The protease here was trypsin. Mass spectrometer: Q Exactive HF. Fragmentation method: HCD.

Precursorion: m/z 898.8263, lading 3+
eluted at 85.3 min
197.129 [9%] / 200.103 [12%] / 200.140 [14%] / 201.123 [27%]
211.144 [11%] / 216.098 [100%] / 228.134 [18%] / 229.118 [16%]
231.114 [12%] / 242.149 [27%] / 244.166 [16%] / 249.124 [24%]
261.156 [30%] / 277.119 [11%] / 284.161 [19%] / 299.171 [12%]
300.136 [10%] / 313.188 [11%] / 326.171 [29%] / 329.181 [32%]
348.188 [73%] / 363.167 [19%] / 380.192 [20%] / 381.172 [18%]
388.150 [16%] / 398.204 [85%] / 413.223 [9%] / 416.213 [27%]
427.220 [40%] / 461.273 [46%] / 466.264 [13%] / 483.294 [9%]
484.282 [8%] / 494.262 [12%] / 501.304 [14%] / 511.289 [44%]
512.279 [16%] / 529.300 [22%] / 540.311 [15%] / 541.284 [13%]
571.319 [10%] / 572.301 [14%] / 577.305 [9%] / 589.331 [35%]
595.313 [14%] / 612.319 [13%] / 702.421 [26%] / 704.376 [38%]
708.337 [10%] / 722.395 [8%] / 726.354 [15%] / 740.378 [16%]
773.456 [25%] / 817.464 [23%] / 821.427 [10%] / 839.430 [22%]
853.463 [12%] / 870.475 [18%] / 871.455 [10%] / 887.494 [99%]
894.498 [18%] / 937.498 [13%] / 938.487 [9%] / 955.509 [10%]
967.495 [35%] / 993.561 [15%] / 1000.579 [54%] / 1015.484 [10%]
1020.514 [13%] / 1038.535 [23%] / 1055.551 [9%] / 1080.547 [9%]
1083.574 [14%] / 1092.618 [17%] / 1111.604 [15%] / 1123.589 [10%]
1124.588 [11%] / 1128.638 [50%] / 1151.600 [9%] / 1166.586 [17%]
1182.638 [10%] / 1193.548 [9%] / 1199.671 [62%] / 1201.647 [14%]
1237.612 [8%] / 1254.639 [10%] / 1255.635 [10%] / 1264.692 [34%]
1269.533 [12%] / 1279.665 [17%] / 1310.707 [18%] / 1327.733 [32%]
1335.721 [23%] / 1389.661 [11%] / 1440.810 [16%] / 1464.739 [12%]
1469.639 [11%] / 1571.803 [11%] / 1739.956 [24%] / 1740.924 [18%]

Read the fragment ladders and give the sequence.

Given a precursor m/z of 898.8263 and a charge of 3+, the neutral mass equals 2693.457 Da.

In the y series, reading runs from the C-terminus and begins at water plus a proton (19.018):
y2 261.156: +242.138 = a gap that could be E + L/I, or K + N
y3 348.188: +87.032 = S
y4 461.273: +113.085 = L/I
y5 589.331: +128.058 = Q
y6 702.421: +113.090 = L/I
y7 773.456: +71.035 = A
y8 887.494: +114.038 = N
y9 1000.579: +113.085 = L/I
y10 1128.638: +128.059 = Q
y11 1199.671: +71.033 = A
y12 1327.733: +128.062 = Q
y13 1440.810: +113.077 = L/I
y(n) 1739.956: +299.146 = a gap that could be L/I + W
Subtracting the last y ion from MH+: 954.51 = a stretch that the mass alone does not identify

b ladder, starting at 1.007 for a proton, read from the N-terminus:
b2 216.098: +215.091 = a gap that could be N + T, or Q + S
b3 329.181: +113.083 = L/I
b4 416.213: +87.032 = S
b5 529.300: +113.087 = L/I
b(n) 955.509: +426.209 = a stretch that the mass alone does not identify
b(n) 1123.589: +168.080 = a gap that could be A + P
b(n) 1254.639: +131.050 = M

Reading, N- to C-terminus: <gap 215.091>LSL<gap 426.209><gap 168.080>MLQAQLNALQLS<gap 242.138> (unresolved stretches are given as masses). Each L may be isoleucine.

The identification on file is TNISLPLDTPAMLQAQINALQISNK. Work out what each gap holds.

TN weighs 215.091, for the gap of 215.091.
PLDT weighs 426.211, for the gap of 426.209.
PA weighs 168.090, for the gap of 168.080.
NK weighs 242.138, for the gap of 242.138.
The peptide's calculated mass is 2693.442 Da.

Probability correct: 0.99
Peaks accounted for:
* 261.156 = y2
* 348.188 = y3
* 461.273 = y4
* 589.331 = y5
* 702.421 = y6
* 773.456 = y7
* 887.494 = y8
* 1000.579 = y9
* 1128.638 = y10
* 1199.671 = y11
* 1327.733 = y12
* 1440.810 = y13
* 1739.956 = y16
* 870.475 = y16 2+
* 1083.574 = y20 2+
* 216.098 = b2
* 329.181 = b3
* 416.213 = b4
* 529.300 = b5
* 955.509 = b9
* 1123.589 = b11
* 1254.639 = b12
* 571.319 = y5-H2O
* 572.301 = y5-NH3
* 1111.604 = y10-NH3
* 1182.638 = y11-NH3
* 1310.707 = y12-NH3
* 398.204 = b4-H2O
* 511.289 = b5-H2O
* 937.498 = b9-H2O
* 938.487 = b9-NH3
* 1237.612 = b12-NH3
* 501.304 = a5
* 200.103 = internal QA
* 200.140 = internal NI-CO
* 201.123 = internal IS
* 211.144 = internal LP
* 228.134 = internal NI
* 229.118 = internal LD
* 242.149 = internal LQ
* 299.171 = internal INA
* 300.136 = internal PAM
* 313.188 = internal LQA
* 326.171 = internal PLD
* 413.223 = internal PAML
* 427.220 = internal PLDT
* 541.284 = internal PAMLQ
* 595.313 = internal PLDTPA
* 612.319 = internal PAMLQA
* 1124.588 = b11 13C
* 1255.635 = b12 13C